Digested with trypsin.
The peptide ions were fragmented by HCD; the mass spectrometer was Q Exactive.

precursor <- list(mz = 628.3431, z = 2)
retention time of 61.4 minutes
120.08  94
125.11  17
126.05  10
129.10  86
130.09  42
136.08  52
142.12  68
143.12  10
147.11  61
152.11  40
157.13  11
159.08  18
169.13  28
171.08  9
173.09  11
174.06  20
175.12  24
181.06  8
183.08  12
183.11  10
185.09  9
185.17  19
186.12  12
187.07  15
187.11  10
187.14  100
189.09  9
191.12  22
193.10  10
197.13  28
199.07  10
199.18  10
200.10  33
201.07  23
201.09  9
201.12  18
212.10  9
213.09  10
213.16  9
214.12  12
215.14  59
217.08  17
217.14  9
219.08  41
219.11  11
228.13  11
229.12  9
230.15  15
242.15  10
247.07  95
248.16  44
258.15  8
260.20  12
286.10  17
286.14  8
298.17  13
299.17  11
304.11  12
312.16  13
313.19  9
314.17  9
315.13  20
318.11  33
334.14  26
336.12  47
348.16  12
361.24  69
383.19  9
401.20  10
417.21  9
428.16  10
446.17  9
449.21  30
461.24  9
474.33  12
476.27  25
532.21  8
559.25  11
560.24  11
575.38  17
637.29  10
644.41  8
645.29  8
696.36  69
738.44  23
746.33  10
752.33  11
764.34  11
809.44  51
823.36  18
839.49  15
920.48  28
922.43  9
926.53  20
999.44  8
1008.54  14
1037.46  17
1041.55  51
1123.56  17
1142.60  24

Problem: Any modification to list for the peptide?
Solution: None.

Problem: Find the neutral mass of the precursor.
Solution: In daltons, 1254.672, from (m/z − 1.00728) × 2.

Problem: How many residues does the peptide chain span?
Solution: It contains 11 residues.

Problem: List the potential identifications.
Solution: LTDSTYTITIK
Probability: 99%

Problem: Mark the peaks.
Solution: y1-H2O 129.10 | y1-NH3 130.09 | Imm-Y 136.08 | y1 147.11 | a2 187.14 | b2-H2O 197.13 | b2 215.14 | y2 260.20 | internal TDS-H2O 286.10 | internal TDS 304.11 | b3-H2O 312.16 | y3 361.24 | y4 474.33 | y5 575.38 | y6 738.44 | b7-H2O 764.34 | y7 839.49 | y8 926.53 | y9 1041.55 | y10 1142.60

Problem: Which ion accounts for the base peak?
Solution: m/z 187.14 is identified as a2, representing the first 2 residues (LT), charge 1+, minus CO.

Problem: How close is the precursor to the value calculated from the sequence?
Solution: Error in ppm: +0.7 (calculated m/z 628.3426).

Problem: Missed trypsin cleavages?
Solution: No site was missed.

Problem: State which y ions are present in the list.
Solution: y1, y2, y3, y4, y5, y6, y7, y8, y9 and y10.